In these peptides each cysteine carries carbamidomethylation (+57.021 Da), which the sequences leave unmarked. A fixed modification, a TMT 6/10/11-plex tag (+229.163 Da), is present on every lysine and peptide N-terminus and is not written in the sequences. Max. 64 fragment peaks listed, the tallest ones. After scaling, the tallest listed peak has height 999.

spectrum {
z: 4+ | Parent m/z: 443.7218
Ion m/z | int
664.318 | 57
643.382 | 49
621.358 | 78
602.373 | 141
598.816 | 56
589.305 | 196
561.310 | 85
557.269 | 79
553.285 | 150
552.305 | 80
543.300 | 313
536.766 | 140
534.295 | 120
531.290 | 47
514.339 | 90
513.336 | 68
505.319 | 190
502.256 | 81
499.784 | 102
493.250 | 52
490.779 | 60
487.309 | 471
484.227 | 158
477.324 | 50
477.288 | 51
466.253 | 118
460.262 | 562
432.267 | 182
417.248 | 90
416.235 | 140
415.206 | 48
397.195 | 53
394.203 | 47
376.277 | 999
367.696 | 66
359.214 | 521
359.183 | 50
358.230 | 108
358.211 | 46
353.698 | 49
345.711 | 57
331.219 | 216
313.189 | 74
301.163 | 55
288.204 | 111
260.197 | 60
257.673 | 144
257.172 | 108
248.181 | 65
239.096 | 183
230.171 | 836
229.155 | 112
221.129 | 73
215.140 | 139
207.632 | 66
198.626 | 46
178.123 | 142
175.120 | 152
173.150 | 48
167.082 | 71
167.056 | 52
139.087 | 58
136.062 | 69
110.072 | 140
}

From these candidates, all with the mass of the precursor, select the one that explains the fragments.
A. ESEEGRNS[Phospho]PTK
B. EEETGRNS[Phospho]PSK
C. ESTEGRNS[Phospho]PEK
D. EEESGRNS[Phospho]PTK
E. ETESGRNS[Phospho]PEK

Which one? E, ETESGRNS[Phospho]PEK. Ion types: b and y; matched: 3 for A, 3 for B, 5 for C, 3 for D and 7 for E.

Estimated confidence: 95%
Ions assigned:
y1 +K 376.277
y2 +E 505.319
y3 +P 602.373
b1 +E 359.214
b2 +T 460.262
b3 +E 589.305
b7 2+ 502.256
y2-H2O 487.309
y7-H3PO4 2+ 499.784
y8-H3PO4 2+ 543.300
b7-H2O 2+ 493.250
b8-H3PO4 2+ 536.766
a1 331.219
a2 432.267
a3 561.310
internal-SGR 301.163
internal-SGRN 415.206
intact tag 230.171